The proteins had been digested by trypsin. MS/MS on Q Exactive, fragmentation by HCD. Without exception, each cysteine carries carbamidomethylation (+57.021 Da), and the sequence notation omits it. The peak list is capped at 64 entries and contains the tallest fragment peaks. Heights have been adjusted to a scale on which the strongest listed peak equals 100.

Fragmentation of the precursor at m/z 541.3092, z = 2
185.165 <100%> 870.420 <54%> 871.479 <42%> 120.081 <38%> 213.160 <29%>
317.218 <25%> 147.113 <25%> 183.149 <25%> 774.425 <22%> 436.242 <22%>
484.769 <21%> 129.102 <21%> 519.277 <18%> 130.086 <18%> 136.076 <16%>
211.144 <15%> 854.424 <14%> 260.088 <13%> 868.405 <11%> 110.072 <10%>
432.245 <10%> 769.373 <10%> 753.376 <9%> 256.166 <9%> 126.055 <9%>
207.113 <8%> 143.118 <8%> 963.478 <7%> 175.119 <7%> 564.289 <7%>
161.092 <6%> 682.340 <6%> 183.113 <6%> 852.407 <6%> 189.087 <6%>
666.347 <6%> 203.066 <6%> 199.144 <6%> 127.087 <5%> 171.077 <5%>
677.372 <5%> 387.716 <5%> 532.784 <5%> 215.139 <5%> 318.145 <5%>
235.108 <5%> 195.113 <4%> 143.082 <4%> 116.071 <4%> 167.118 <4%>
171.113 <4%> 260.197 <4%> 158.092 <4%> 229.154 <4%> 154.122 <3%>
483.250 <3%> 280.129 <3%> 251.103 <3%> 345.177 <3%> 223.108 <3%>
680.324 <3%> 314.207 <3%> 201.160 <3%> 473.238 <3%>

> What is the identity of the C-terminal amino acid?
Arginine [R].

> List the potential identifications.
IPPPINQFR, probability 99%

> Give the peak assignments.
175.12 = y1, 564.29 = y4, 677.37 = y5, 774.43 = y6, 387.72 = y6^2, 871.48 = y7, 436.24 = y7^2, 484.77 = y8^2, 211.14 = b2, 158.09 = y1-NH3, 183.15 = a2, 120.08 = immonium F

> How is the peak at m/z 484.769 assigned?
The peak at m/z 484.769 is assigned to y8^2, which represents the last 8 residues (PPPINQFR), charge 2+.

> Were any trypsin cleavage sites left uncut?
None.

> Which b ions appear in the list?
b2.